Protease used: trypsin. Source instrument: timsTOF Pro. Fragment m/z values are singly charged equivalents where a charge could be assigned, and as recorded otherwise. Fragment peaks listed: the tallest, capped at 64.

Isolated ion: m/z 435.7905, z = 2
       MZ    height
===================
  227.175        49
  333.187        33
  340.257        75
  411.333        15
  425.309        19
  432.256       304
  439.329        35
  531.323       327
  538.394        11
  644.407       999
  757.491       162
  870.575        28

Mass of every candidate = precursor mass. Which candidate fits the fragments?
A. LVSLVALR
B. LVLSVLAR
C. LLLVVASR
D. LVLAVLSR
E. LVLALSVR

C
Ion types: b and y; matched: 1 for A, 1 for B, 9 for C, 1 for D and 1 for E.

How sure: confident
Annotated peaks:
ion	m/z
y6+	644.407
y5+	531.323
y4+	432.256
y7+	757.491
b3+	340.257
b2+	227.175
b4+	439.329
y3+	333.187
precursor+	870.575
int LLVV	425.309
a4+	411.333
b5+	538.394